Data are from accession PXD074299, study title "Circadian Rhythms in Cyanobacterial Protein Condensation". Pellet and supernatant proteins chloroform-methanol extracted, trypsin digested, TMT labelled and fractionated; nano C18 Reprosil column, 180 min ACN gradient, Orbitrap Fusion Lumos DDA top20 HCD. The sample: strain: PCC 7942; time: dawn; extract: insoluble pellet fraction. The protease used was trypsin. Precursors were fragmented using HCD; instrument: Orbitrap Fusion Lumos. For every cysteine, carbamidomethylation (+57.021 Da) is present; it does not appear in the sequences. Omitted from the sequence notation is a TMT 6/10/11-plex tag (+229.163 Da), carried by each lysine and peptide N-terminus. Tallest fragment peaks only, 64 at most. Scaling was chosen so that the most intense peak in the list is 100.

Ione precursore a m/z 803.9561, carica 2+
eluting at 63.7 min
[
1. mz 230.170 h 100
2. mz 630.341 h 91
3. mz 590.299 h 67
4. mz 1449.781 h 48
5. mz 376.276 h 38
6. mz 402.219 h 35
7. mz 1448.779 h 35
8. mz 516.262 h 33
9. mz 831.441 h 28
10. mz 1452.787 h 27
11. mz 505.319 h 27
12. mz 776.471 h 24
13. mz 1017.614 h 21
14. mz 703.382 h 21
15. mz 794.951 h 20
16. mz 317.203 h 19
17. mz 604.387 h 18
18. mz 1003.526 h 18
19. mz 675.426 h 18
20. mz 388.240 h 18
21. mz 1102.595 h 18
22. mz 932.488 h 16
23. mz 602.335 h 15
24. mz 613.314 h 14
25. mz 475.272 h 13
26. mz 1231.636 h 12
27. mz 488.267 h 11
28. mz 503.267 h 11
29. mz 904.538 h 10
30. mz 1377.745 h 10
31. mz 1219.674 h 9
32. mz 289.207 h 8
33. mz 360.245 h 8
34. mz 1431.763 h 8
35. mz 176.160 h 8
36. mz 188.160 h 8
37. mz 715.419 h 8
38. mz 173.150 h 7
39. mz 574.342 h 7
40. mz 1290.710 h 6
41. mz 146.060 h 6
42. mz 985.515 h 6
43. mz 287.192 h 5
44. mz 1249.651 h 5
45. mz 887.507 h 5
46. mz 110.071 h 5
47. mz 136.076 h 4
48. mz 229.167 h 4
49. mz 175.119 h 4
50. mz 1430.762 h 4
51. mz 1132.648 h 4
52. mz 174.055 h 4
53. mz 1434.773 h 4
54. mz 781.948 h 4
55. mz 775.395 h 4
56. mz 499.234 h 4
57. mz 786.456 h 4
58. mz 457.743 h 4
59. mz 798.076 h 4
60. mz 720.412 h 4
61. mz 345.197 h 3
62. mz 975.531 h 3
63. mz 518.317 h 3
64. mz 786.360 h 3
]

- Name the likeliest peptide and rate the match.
  SASDLQTAVEK, firm

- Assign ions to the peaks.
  [(230.170, "intact tag"), (590.299, "b4"), (376.276, "y1"), (831.441, "b6"), (505.319, "y2"), (776.471, "y5"), (1017.614, "y7"), (703.382, "b5"), (794.951, "p-H2O^2+"), (317.203, "b1"), (604.387, "y3"), (1003.526, "b8"), (675.426, "y4"), (388.240, "b2"), (1102.595, "b9"), (932.488, "b7"), (475.272, "b3"), (1231.636, "b10"), (904.538, "y6"), (1219.674, "y9"), (289.207, "a1"), (360.245, "a2"), (1290.710, "y10"), (985.515, "b8-H2O"), (887.507, "y6-NH3"), (1132.648, "y8"), (975.531, "a8")]